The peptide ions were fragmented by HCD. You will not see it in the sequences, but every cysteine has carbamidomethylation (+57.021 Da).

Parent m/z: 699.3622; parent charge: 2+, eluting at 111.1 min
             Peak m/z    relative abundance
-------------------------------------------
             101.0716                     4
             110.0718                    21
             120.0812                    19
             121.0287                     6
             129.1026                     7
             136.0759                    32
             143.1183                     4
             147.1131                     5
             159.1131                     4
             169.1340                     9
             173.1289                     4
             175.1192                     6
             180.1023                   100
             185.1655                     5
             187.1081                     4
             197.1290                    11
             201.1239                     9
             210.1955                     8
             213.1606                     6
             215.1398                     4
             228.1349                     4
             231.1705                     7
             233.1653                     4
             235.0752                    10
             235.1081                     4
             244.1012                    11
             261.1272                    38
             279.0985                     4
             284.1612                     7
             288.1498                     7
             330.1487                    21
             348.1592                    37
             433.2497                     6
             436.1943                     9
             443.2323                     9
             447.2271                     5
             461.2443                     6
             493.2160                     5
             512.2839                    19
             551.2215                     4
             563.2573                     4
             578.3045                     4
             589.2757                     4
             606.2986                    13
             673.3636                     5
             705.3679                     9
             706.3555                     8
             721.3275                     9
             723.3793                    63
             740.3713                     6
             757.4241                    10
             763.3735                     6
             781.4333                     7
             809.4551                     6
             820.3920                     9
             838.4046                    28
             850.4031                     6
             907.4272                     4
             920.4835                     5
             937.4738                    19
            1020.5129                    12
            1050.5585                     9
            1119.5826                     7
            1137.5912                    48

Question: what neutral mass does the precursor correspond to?
By the relation M = (m/z − 1.00728) × 2, M is 1396.710 Da.

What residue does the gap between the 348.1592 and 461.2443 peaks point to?
gap=113.0851; residue=leucine or isoleucine (L/I); residue mass=113.0841

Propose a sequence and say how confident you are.
1. IM[Oxidation]SLVDPNHSGLV	very strong

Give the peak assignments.
231.1705 y2, 512.2839 y5, 723.3793 y7, 838.4046 y8, 937.4738 y9, 1050.5585 y10, 1137.5912 y11, 261.1272 b2, 348.1592 b3, 461.2443 b4, 213.1606 y2-H2O, 705.3679 y7-H2O, 706.3555 y7-NH3, 820.3920 y8-H2O, 1119.5826 y11-H2O, 197.1290 b2-CH4SO, 284.1612 b3-CH4SO, 330.1487 b3-H2O, 443.2323 b4-H2O, 433.2497 a4, 173.1289 int. SL-CO, 201.1239 int. SL, 235.0752 int. M[Oxidation]S, 436.1943 int. PNHS, 447.2271 int. M[Oxidation]SLV, 493.2160 int. PNHSG, 606.2986 int. PNHSGL, 110.0718 immonium H

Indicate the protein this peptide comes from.
Alpha-actinin-4 (ACTN4, O43707), residues 814 to 826.

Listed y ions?
y2, y5, y7, y8, y9, y10 and y11.